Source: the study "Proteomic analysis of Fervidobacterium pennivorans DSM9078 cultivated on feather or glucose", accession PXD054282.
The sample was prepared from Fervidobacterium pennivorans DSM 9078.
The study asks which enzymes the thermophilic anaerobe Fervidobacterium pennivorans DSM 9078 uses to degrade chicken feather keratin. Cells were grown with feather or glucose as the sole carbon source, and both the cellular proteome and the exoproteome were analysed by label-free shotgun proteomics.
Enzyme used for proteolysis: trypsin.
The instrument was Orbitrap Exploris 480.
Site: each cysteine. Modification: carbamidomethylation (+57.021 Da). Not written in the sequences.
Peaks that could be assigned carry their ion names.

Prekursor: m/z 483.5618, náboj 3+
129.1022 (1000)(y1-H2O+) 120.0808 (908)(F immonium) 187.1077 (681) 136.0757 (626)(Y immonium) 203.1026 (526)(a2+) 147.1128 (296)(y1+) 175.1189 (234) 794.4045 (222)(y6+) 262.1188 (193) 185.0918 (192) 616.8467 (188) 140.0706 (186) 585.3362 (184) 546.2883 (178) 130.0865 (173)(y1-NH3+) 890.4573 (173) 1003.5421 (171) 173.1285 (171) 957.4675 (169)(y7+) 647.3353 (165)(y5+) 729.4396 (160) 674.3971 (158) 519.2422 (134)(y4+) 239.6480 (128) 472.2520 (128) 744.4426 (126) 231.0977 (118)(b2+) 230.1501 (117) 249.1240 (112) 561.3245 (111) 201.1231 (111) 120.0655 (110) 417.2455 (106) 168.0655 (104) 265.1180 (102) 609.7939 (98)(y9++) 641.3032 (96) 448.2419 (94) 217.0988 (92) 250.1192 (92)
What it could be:
- TEFNYFKENEK - confident, 99%
Modifications: none; Elemental formula: C66H93N15O22; Calculated mass: 1447.6620 Da; Bond coverage: 6 of 10; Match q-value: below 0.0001; From protein: ABC-type dipeptide transport system, periplasmic component (Ferpe_1837, H9UEE5); Peptide ends: one end was not made by the enzyme; Order taken from the database: T1-E2, F3-N4, E8-E10